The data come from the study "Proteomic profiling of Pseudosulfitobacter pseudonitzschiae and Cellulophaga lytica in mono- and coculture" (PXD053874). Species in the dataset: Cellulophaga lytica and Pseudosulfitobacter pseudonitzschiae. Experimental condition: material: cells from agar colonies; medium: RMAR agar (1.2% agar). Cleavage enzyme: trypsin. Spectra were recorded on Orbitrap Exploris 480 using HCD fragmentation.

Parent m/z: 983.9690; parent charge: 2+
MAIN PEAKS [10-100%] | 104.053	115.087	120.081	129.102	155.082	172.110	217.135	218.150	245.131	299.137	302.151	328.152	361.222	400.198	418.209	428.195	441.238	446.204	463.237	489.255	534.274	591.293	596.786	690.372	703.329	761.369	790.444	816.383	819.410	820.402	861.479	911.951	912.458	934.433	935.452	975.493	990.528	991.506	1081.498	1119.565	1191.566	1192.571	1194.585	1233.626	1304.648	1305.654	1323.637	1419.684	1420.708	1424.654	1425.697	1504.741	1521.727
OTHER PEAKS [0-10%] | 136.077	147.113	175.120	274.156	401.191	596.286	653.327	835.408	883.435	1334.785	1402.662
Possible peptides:
1. GSGPFPTELFDEVGANMAK (0.99)
Explained intensity: 64%
Backbone bonds with an ion: 16 of 18
Neutral mass: 1965.923 Da
Order not fixed by the main ion series: G1-S2, N16-M17
Labelled peaks:
1521.727 → y14
1081.498 → y10
591.293 → y6
428.195 → b5-H2O
761.369 → y14²⁺
446.204 → b5
418.209 → a5
1194.585 → y11
129.102 → y1-H2O
934.433 → y9
819.410 → y8
1424.654 → y13
1323.637 → y12
912.458 → y17²⁺ 13C
690.372 → y7
328.152 → int PTE
299.137 → b4
155.082 → int GP
217.135 → int PF-CO
911.951 → y17²⁺
218.150 → y2
120.081 → F immonium
463.237 → y4
245.131 → int PF
534.274 → y5
441.238 → int PTEL
104.053 → M immonium
302.151 → int GPF
703.329 → int PTELFD
883.435 → y16²⁺
147.113 → y1